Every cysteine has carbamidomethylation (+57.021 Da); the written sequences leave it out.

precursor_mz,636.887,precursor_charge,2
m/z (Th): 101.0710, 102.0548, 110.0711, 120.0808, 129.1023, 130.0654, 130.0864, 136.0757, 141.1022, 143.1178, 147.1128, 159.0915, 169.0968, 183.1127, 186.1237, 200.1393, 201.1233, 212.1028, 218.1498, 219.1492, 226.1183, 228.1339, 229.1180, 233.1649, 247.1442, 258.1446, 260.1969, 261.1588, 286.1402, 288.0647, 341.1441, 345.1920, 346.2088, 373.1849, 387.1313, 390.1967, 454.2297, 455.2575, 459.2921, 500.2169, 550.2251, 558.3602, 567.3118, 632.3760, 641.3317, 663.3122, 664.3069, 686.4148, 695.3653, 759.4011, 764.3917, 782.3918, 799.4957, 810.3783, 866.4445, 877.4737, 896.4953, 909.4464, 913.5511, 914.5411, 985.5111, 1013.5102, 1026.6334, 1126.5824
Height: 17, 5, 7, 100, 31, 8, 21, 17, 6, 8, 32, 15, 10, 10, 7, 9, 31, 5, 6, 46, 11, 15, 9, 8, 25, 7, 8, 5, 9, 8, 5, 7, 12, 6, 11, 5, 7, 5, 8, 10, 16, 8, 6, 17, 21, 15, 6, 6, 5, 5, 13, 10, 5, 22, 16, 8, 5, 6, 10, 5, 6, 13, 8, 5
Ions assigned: 147.1128 y1 +K; 346.2088 y3 +AQ; 459.2921 y4 +I; 558.3602 y5 +V; 686.4148 y6 +Q; 799.4957 y7 +L; 913.5511 y8 +N; 1026.6334 y9 +L; 247.1442 b2 +VF; 129.1023 y1-H2O; 130.0864 y1-NH3; 258.1446 y2-NH3; 219.1492 a2; 101.0710 imm. Q; 120.0808 imm. F
Suggested sequence: VFLNLQVIAQK (0.99)
Mods: none
Chemical formula: C60H101N15O15
Share of listed intensity explained: 42%
Measured neutral mass: 1271.759 Da
Order taken from the database: V1-F2, A9-Q10

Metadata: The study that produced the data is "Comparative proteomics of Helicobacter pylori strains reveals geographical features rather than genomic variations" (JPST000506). Recorded for this sample: organism: Helicobacter pylori. Proteolysis was carried out with trypsin.